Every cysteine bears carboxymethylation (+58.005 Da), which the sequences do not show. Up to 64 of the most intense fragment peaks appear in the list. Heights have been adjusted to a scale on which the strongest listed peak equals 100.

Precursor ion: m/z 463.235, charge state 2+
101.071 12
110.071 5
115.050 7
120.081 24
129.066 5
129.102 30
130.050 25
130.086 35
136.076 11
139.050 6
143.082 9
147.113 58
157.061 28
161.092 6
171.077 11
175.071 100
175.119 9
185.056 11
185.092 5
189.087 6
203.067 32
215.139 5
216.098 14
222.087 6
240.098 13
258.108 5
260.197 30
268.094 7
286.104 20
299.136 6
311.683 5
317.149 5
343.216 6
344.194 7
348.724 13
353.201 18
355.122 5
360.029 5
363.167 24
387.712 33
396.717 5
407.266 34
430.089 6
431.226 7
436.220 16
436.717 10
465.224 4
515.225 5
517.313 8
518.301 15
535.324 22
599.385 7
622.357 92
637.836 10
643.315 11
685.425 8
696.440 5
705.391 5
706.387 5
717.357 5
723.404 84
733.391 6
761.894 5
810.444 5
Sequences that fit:
1) DSTSQFLK [firm, 99%]
Calculated monoisotopic mass: 924.4553 Da; Explained intensity: 68%; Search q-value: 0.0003; Observed mass: 924.455 Da; Order taken from the database: none
Fragment ions:
| m/z | ion |
|---|---|
| 101.071 | imm(Q) |
| 120.081 | imm(F) |
| 129.102 | y1-H2O |
| 130.086 | y1-NH3 |
| 147.113 | y1 |
| 161.092 | int(ST-CO) |
| 171.077 | int(ST-H2O) |
| 175.071 | a2 |
| 185.056 | b2-H2O |
| 189.087 | int(ST) |
| 203.067 | b2 |
| 216.098 | int(SQ) |
| 260.197 | y2 |
| 286.104 | b3-H2O |
| 311.683 | y5++ |
| 353.201 | y6-H2O++ |
| 363.167 | int(SQF) |
| 396.717 | y7-H2O++ |
| 407.266 | y3 |
| 517.313 | y4-H2O |
| 518.301 | y4-NH3 |
| 535.324 | y4 |
| 622.357 | y5 |
| 705.391 | y6-H2O |
| 723.404 | y6 |
| 810.444 | y7 |

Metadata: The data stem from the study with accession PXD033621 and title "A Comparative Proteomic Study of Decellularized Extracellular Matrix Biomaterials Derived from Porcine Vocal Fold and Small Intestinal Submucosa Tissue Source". Biological source: Sus scrofa. Experimental condition: material: vocal fold; treatment: decellularized. Enzyme used for proteolysis: trypsin. Spectra from Orbitrap Fusion.